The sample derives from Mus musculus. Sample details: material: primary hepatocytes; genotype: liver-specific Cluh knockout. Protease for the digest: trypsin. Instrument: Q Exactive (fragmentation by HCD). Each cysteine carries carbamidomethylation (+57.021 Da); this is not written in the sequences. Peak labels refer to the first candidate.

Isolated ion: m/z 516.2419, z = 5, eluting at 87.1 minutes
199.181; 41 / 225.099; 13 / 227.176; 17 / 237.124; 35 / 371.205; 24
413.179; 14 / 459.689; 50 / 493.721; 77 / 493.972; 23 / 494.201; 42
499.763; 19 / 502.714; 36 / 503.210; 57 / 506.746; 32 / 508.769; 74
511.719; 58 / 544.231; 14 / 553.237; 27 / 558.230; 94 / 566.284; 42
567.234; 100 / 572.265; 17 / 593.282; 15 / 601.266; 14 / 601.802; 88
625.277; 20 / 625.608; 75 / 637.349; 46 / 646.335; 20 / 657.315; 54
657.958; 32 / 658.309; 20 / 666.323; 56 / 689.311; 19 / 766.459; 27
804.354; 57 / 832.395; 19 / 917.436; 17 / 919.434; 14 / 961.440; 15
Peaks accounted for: {"y3 +SHK": 371.205, "y8^2": 508.769, "y9^2 +D": 566.284, "y10^2 +A": 601.802, "y11^2 +E": 666.323, "b6": 689.311, "b8^2 +ND": 459.689, "b9^2 +S": 503.210, "b10^2 +Q": 567.234, "y8-18^2": 499.763, "y10-17^2": 593.282, "y11-18^2": 657.315, "b9-18^2": 494.201, "b10-18^2": 558.230, "internal SH": 225.099}
Candidate: (+42.01)-SGDHLHNDSQIEADFRLNDSHK
Assignment confidence: fairly high, 90%
Modified residues: acetylation on the N-terminus
Precursor error: +3.5 ppm
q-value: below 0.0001
Protein match: DNA topoisomerase 1 (Top1, Q04750)
Protein's organism: Mus musculus
Order taken from the database: S1-H6, N7-D8, F15-D19, S20-K22